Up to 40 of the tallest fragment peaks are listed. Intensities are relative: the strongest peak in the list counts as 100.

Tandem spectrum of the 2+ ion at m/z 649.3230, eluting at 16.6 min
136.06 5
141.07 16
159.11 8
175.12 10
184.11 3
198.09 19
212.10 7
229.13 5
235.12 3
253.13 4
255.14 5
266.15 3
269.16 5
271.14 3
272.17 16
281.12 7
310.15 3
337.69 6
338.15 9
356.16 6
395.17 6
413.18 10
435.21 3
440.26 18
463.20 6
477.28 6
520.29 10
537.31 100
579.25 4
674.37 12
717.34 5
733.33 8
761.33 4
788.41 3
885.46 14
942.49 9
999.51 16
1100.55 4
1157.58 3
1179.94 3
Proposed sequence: [Delta:H(2)C(2)]-GGGTGGPNHPPAPR
Est. probability: 0.85
Modified residues: an acetaldehyde adduct on the N-terminus; Precursor error: -0.7 ppm; Explained intensity: 83%; Taxon: Homo sapiens; Residues whose order the peaks leave open: G1-G2, P11-A12
Fragment matches: 141.07 b_2, 175.12 y_1, 184.11 internal PN-CO, 198.09 b_3, 212.10 internal PN, 235.12 internal HP, 255.14 y_2-NH3, 266.15 internal PPA, 272.17 y_2, 281.12 b_4-H2O, 338.15 b_5-H2O, 356.16 b_5, 395.17 b_6-H2O, 413.18 b_6, 440.26 y_4, 520.29 y_5-NH3, 537.31 y_5, 674.37 y_6, 733.33 a_9, 761.33 b_9, 788.41 y_7, 885.46 y_8, 942.49 y_9, 999.51 y_10, 1100.55 y_11, 1157.58 y_12

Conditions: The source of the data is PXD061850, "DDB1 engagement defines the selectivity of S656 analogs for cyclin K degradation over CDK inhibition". Sampled organism(s): Homo sapiens. The study characterises S656, a molecular glue degrader that drives CRL4-dependent degradation of cyclin K, found in a phenotypic screen of primary acute myeloid leukemia specimens. Whole-proteome mass spectrometry compared OCI-AML5 cells treated for 5 hours with 8 µM S656 or DMSO vehicle in biological triplicate. Recorded for this sample: strain: OCI-AML5; material: cells. The digestion used trypsin. The instrument was Q Exactive HF, and the fragmentation method was HCD.